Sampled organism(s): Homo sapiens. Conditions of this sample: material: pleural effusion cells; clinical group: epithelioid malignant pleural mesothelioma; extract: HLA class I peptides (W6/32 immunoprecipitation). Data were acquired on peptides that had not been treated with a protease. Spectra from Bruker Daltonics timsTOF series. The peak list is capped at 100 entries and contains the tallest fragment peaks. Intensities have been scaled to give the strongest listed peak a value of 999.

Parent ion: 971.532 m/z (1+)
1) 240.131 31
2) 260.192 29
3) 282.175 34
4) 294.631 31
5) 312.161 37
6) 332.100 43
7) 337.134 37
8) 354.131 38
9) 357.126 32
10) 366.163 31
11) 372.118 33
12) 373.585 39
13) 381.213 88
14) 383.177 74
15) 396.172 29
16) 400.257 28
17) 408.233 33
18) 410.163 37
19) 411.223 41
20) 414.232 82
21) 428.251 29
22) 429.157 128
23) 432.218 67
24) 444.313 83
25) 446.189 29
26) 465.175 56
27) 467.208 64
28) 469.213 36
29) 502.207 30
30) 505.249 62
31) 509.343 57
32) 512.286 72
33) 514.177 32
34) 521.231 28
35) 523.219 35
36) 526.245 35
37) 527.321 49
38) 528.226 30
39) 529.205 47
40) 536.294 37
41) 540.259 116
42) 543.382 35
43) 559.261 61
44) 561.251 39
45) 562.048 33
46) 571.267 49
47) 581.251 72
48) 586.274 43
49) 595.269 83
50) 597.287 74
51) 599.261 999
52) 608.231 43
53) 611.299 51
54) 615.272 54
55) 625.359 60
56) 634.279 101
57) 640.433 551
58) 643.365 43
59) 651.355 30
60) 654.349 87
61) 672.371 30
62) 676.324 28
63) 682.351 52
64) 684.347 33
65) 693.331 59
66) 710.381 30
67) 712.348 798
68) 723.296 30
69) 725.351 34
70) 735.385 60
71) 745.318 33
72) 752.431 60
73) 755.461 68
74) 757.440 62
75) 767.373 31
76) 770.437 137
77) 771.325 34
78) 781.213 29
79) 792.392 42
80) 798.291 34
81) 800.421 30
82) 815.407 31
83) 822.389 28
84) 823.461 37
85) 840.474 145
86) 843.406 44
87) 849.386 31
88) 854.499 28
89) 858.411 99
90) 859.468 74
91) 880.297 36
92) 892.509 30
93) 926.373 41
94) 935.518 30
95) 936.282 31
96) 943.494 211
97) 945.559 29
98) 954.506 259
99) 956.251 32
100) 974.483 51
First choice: SEDPVAIKI
Reliability: 0.99
Mods: none
Intensity explained: 43%
Protein match: Ubiquitin carboxyl-terminal hydrolase 10 (USP10, Q14694)
Residues: 388-396
Protein's organism: Homo sapiens
Order not fixed by the main ion series: S1-E2, K8-I9
Peak identities: 260.192 = y2 | 332.100 = b3 | 429.157 = b4 | 444.313 = y4 | 509.343 = internal PVAIK | 528.226 = b5 | 543.382 = y5 | 571.267 = a6 | 581.251 = b6-H2O | 599.261 = b6 | 640.433 = y6 | 684.347 = a7 | 712.348 = b7 | 755.461 = y7 | 954.506 = prec-NH3